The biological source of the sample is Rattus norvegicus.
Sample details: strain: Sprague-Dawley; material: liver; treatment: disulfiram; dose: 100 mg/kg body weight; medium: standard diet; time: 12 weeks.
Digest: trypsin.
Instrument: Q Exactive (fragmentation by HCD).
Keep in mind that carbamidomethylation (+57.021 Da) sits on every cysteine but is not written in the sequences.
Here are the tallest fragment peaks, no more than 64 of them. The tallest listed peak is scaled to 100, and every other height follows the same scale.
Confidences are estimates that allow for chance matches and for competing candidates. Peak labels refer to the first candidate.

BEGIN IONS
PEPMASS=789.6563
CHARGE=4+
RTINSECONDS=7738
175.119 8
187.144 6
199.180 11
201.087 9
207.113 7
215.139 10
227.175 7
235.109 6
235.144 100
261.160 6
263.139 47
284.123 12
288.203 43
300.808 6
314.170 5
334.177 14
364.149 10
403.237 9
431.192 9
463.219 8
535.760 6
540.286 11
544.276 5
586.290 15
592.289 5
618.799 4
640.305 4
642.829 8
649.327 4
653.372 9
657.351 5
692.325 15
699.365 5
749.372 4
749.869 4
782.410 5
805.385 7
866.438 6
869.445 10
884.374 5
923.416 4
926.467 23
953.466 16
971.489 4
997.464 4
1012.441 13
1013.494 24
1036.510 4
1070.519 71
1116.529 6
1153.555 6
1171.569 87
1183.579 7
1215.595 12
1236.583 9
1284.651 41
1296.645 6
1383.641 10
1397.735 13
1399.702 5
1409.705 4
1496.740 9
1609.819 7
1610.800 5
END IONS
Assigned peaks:
a2 235.144
y11 1171.569
y10 1070.519
b2 263.139
y2 288.203
y12 1284.651
y9 1013.494
y8 926.467
y11^2 586.290
b3 334.177
y13 1397.735
b11 1215.595
PGE internal 284.123
y4 540.286
LL-CO internal 199.180
y7 869.445
YAE internal 364.149
LT internal 215.139
PGEF internal 431.192
y5 653.372
AE internal 201.087
y12^2 642.829
y1 175.119
b4 463.219
LL internal 227.175
YA-CO internal 207.113
y11-H2O 1153.555
YA internal 235.109
y10^2 535.760
LT-CO internal 187.144
FL internal 261.160
PGEFL internal 544.276
y13^2 699.365
AEL internal 314.170
y6 782.410
b14^2 749.869
Best hit: VYAELTVSHQSPGEFLLITGSGSELHDLR
Probability correct: 99%
Formula: C140H219N37O46; Monoisotopic mass: 3154.5935 Da; Intensity explained: 78%; Backbone bonds with an ion: 17 of 28; Protein's organism: Rattus norvegicus; Measured neutral mass: 3154.596 Da; Order not shown by the fragments: V1-Y2, L5-S11, P12-E14, F15-L16, H26-D27